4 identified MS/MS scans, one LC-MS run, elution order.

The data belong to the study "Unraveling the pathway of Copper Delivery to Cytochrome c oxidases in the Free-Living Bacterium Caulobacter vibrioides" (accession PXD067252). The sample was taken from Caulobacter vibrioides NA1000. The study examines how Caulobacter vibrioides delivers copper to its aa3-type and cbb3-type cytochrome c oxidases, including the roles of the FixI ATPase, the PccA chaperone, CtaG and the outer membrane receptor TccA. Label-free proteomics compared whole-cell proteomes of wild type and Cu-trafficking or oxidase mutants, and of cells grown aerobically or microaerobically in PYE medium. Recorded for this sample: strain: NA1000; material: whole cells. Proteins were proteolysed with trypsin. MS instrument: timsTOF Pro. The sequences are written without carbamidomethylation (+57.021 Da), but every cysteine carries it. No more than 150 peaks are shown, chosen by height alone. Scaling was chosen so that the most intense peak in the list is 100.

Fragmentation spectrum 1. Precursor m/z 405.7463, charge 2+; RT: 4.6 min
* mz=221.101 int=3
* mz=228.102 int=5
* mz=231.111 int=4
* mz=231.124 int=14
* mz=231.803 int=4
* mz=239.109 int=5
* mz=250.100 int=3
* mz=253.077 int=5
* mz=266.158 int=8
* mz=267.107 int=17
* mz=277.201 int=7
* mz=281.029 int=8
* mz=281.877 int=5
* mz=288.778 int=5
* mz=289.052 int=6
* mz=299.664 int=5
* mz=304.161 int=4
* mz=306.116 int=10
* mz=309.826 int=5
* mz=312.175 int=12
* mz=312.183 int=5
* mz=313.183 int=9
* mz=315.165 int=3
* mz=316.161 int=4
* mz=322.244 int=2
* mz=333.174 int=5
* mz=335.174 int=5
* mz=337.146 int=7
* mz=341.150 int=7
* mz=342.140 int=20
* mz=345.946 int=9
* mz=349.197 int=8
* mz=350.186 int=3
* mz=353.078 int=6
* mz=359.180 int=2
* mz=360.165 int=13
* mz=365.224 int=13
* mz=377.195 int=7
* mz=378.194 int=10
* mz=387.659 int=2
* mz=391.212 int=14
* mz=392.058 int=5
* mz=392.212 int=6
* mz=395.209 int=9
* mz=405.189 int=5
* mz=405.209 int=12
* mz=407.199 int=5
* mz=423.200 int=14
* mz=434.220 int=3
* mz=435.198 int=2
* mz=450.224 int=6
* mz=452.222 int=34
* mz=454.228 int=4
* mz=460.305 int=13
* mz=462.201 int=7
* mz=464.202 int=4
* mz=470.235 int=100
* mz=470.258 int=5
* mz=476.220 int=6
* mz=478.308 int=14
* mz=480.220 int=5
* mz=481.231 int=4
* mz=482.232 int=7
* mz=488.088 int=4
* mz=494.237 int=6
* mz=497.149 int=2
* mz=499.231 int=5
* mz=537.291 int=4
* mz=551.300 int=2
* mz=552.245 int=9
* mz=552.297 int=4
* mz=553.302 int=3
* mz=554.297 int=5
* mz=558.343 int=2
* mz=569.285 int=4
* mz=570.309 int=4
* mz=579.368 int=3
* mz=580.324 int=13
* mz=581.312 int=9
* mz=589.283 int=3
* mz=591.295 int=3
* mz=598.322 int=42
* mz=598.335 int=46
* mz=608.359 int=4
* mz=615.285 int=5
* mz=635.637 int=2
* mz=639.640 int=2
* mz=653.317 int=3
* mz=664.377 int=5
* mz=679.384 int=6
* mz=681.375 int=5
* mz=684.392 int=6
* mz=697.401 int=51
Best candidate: LVKHEGK
How sure: 99%
Protein match: DNA topoisomerase 1 (topA, A0A0H3CA12)
Species: Caulobacter vibrioides
Observed mass: 809.478 Da
Order not fixed by the main ion series: E5-G6
Explained peaks: 299.66 -> y5^2 | 315.17 -> y3-18 | 333.17 -> y3 | 349.20 -> y6^2 | 452.22 -> y4-18 | 460.31 -> b4-18 | 470.24 -> y4 | 478.31 -> b4 | 580.32 -> y5-18 | 581.31 -> y5-17 | 598.34 -> y5 | 664.38 -> b6 | 679.38 -> y6-18 | 697.40 -> y6

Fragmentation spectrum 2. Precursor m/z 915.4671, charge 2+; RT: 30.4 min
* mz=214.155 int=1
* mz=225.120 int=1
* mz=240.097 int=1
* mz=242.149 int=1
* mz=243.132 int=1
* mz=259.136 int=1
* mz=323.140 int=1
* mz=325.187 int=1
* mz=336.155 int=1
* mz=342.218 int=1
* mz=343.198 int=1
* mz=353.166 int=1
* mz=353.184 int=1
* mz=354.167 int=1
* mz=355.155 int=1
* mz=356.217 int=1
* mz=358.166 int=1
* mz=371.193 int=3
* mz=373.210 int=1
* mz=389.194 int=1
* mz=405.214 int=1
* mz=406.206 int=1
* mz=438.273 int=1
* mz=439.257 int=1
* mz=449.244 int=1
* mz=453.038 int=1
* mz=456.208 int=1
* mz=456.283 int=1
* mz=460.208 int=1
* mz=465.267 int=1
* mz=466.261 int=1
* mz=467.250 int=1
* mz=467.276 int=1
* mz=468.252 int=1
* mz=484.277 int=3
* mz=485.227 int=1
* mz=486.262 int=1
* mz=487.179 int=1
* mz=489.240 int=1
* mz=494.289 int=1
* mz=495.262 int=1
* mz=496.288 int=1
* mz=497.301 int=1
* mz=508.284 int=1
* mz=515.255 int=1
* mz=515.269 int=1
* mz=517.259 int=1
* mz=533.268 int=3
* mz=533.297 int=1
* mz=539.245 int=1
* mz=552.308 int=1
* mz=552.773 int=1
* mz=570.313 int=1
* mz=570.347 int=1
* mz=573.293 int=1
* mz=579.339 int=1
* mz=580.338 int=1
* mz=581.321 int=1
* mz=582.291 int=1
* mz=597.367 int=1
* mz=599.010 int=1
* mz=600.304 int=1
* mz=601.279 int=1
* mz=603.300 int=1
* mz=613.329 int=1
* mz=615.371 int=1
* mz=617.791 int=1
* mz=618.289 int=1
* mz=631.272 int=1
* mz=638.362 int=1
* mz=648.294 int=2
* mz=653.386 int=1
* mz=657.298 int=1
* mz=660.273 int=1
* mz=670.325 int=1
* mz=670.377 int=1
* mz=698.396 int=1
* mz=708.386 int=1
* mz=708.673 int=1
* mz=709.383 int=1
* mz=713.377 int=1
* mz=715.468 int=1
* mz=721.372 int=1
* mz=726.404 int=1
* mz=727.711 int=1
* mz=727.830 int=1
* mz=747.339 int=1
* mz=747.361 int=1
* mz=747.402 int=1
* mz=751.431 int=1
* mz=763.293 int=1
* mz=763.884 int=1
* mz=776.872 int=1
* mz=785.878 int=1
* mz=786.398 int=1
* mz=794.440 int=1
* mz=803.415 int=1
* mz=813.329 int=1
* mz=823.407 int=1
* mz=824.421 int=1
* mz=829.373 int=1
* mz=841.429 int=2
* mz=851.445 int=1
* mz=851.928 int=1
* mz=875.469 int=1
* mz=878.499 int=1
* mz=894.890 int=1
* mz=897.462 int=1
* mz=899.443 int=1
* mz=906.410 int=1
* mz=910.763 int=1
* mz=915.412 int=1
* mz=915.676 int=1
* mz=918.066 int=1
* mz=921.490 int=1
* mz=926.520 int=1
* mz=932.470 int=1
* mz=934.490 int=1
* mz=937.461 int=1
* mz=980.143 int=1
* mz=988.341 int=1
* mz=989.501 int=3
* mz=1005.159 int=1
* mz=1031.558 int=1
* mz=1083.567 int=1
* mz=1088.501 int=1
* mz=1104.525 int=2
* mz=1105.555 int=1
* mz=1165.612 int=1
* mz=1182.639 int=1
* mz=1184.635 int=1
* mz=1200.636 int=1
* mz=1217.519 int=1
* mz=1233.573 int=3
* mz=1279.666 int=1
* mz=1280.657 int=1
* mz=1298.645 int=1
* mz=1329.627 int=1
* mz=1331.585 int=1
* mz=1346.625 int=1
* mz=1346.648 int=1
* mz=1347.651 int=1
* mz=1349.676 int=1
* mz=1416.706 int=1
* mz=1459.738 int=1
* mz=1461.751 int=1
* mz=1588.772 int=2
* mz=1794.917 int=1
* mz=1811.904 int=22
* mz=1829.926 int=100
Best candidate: QIEILEDGGKVDQETR
How sure: 99%
Protein match: Aspartyl/glutamyl-tRNA(Asn/Gln) amidotransferase subunit B (gatB, Q9A5L1)
Species: Caulobacter vibrioides
Observed mass: 1828.920 Da
Order not fixed by the main ion series: G8-K10, E14-R16
Explained peaks: 214.16 -> a2 | 242.15 -> b2 | 343.20 -> a3 | 353.18 -> b3-18 | 371.19 -> b3 | 405.21 -> y3 | 456.28 -> a4 | 466.26 -> b4-18 | 467.25 -> b4-17 | 484.28 -> b4 | 515.26 -> y4-18 | 533.27 -> y4 | 552.77 -> y10^2 | 631.27 -> y5-17 | 648.29 -> y5 | 708.39 -> b6-18 | 709.38 -> b6-17 | 721.37 -> y13-18^2 | 726.40 -> b6 | 747.36 -> y6 | 841.43 -> b7 | 851.45 -> y15^2 | 937.46 -> b9-18 | 989.50 -> y9 | 1083.57 -> b10 | 1104.53 -> y10 | 1165.61 -> b11-17 | 1182.64 -> b11 | 1233.57 -> y11 | 1329.63 -> y12-17 | 1346.65 -> y12 | 1347.65 -> y12+i | 1459.74 -> y13 | 1588.77 -> y14 | 1829.93 -> parent

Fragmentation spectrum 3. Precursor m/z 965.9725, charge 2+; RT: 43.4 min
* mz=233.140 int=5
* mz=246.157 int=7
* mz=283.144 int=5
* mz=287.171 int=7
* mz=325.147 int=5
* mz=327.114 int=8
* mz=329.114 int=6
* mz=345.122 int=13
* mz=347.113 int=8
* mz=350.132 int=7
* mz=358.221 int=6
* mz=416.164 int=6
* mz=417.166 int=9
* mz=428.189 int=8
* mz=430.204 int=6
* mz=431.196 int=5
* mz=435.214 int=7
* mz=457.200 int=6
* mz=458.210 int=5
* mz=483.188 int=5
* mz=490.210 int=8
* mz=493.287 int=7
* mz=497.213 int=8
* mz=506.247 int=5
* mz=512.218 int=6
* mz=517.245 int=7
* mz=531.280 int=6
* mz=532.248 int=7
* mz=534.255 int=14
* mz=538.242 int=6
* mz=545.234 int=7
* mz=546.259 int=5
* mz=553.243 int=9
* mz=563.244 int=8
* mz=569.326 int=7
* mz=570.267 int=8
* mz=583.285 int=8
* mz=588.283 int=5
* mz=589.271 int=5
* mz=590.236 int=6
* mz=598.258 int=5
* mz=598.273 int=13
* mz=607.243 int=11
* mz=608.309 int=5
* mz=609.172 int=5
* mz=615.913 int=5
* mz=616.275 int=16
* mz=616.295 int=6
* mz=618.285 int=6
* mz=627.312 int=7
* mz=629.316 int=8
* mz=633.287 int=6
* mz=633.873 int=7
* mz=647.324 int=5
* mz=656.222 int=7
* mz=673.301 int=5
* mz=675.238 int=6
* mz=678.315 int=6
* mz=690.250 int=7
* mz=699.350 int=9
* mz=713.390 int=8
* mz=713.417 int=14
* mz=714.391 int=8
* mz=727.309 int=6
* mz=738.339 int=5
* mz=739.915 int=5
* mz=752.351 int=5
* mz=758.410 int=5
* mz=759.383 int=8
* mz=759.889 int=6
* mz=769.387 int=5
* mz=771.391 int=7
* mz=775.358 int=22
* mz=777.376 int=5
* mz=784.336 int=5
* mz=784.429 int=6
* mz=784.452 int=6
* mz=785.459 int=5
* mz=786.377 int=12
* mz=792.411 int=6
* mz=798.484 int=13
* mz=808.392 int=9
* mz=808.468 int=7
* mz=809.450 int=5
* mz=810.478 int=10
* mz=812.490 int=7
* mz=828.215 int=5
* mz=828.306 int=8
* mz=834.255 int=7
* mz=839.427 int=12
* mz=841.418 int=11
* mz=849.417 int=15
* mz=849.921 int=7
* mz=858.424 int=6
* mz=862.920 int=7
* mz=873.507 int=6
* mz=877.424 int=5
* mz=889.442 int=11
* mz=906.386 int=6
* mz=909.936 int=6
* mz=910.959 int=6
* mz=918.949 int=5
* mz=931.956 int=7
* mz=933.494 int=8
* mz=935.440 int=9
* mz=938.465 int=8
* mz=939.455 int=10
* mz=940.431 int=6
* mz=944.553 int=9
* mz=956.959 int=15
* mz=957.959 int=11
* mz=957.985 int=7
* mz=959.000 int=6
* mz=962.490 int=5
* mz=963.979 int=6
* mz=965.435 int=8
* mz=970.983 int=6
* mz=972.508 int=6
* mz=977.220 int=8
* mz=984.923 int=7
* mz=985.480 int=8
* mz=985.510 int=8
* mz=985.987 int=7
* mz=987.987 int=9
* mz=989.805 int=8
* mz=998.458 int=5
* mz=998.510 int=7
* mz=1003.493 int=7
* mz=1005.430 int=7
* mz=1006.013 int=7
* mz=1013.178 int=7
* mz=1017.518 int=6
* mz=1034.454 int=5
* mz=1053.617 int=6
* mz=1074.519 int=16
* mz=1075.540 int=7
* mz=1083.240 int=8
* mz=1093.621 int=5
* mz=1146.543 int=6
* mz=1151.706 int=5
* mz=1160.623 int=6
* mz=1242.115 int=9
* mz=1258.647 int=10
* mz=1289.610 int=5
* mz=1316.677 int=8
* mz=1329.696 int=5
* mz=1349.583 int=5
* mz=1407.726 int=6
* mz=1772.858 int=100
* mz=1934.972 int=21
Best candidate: ASPCSIGLAWIEDGEVAR
How sure: 99%
Protein match: DNA polymerase III epsilon-like protein (CCNA_01591, A0A0H3C7T5)
Species: Caulobacter vibrioides
Observed mass: 1929.930 Da
Order not fixed by the main ion series: A1-S2, P3-C4, S5-I6, W10-I11, E12-D13, G14-V16, A17-R18
Explained peaks: 246.16 -> y2 | 327.11 -> internal-SPC-18 | 345.12 -> internal-SPC | 416.16 -> b4 | 458.21 -> internal-PCSI | 531.28 -> y5 | 588.28 -> a6 | 598.27 -> b6-18 | 616.28 -> b6 | 673.30 -> b7 | 775.36 -> y7 | 786.38 -> b8 | 956.96 -> parent-18^2 | 1074.52 -> y9 | 1258.65 -> y11 | 1772.86 -> y16
Likely also present: NNTGTGALTGAGVGAVLGYLTNTNKGEQGR, 3+, precursor 964.49. Ions: 545.23 -> b6 | 546.26 -> y5 | 889.44 -> y8 | 1003.49 -> y9

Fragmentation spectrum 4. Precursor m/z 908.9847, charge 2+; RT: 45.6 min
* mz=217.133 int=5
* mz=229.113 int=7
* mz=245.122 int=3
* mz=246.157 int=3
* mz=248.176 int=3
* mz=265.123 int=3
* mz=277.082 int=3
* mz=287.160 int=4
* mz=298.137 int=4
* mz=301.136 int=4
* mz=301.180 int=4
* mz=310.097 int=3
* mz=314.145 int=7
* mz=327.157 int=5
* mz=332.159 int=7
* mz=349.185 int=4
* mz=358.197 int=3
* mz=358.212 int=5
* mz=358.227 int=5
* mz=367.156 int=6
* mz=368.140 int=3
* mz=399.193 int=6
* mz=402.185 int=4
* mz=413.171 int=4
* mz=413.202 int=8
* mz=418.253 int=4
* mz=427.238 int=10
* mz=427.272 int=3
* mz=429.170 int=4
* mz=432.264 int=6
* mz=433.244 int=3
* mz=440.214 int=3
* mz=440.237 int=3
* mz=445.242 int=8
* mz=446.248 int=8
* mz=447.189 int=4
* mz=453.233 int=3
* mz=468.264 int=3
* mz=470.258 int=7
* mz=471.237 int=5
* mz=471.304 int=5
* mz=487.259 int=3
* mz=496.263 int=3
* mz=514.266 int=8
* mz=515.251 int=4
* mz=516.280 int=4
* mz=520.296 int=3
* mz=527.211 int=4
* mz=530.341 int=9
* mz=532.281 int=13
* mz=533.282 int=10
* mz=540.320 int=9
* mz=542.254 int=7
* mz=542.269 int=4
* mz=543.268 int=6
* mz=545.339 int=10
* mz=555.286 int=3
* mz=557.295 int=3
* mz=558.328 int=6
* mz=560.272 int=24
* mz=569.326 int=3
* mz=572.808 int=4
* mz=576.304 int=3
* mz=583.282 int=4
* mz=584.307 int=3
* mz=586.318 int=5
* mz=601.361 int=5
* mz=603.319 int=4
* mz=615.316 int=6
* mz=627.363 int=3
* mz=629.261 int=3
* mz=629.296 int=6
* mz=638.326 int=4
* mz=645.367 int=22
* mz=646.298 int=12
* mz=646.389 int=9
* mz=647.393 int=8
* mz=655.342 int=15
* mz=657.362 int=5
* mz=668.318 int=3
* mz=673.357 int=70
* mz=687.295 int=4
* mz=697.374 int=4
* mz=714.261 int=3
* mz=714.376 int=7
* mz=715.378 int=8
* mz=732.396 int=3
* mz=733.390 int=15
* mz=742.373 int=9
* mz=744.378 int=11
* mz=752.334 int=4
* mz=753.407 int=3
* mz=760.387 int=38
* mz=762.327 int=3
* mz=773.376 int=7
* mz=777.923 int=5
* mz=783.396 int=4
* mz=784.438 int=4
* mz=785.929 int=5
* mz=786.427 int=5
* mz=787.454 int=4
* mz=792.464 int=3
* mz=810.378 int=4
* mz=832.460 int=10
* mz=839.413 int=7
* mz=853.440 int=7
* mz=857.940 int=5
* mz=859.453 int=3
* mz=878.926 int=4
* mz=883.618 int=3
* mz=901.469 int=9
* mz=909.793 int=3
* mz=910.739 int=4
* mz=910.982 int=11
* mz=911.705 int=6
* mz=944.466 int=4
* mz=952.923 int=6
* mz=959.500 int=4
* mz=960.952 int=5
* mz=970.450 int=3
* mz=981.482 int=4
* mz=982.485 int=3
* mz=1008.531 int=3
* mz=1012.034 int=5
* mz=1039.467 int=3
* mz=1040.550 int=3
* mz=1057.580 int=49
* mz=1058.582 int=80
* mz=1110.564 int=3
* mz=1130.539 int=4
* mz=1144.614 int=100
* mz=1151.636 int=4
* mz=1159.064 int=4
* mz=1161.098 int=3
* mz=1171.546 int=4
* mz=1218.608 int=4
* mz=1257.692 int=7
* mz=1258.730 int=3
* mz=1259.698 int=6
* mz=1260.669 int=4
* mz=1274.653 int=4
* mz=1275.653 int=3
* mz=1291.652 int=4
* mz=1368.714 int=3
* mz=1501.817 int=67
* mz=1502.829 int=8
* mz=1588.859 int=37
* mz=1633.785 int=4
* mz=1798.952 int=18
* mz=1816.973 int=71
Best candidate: LDSPFLSPQWTLSVAR
How sure: 99%
Protein match: GNAT-family holdfast biogenesis protein HfsK (hfsK, A0A0H3CE47)
Species: Caulobacter vibrioides
Observed mass: 1815.955 Da
Order not fixed by the main ion series: L1-D2, P8-Q9, S13-V14, A15-R16
Explained peaks: 246.16 -> y2 | 298.14 -> b3-18 | 332.16 -> internal-SPF | 358.21 -> internal-PFL | 413.20 -> b4 | 432.26 -> y4 | 445.24 -> internal-SPFL | 447.19 -> internal-DSPF | 520.30 -> y9-18^2 | 542.25 -> b5-18 | 545.34 -> y5 | 560.27 -> b5 | 572.81 -> y10^2 | 646.39 -> y6 | 647.39 -> y6+i | 655.34 -> b6-18 | 673.36 -> b6 | 732.40 -> a7 | 742.37 -> b7-18 | 760.39 -> b7 | 785.93 -> y14-18^2 | 786.43 -> y14-17^2 | 832.46 -> y7 | 1040.55 -> y9-17 | 1057.58 -> y9 | 1144.61 -> y10 | 1257.69 -> y11 | 1501.82 -> y13 | 1502.83 -> y13+i | 1588.86 -> y14